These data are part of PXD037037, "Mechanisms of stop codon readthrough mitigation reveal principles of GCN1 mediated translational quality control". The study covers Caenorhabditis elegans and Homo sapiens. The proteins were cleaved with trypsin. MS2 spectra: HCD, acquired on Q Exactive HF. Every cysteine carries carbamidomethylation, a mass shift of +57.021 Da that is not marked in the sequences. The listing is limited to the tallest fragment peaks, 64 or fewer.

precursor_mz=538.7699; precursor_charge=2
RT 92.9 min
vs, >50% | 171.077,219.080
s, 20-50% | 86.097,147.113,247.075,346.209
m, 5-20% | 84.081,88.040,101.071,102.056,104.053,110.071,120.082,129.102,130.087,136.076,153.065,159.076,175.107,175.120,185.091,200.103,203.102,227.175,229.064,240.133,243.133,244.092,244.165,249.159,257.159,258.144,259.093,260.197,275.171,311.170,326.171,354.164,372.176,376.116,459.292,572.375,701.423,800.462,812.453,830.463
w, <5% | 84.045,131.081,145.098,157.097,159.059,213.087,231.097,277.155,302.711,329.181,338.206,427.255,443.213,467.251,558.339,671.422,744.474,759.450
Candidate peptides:
- DMEELLAQK (almost certain, 99%)
Theoretical neutral mass: 1075.5220 Da
Precursor mass error: +3.0 ppm
Backbone bonds with an ion: 7 of 8
From protein: Protein containing ALS2cr12 (ALS2CR12) signature (B0507.8, Q22882)
Location: 150-158
Protein's organism: Caenorhabditis elegans
Neutral mass: 1075.525 Da
Interpreted peaks: 84.05: imm(E-H2O); 84.08: imm(K-NH3); 86.10: imm(L/I); 88.04: a1; 101.07: imm(Q); 102.06: imm(E); 104.05: imm(M); 129.10: y1-H2O; 130.09: y1-NH3; 147.11: y1; 200.10: internal AQ; 219.08: a2; 227.18: internal LL; 229.06: b2-H2O; 231.10: internal EE-CO; 243.13: internal EL; 247.08: b2; 257.16: y2-H2O; 258.14: y2-NH3; 259.09: internal EE; 275.17: y2; 329.18: y3-NH3; 346.21: y3; 354.16: internal EEL-H2O; 372.18: internal EEL; 376.12: b3; 427.26: internal ELLA; 459.29: y4; 572.38: y5; 701.42: y6; 812.45: y7-H2O; 830.46: y7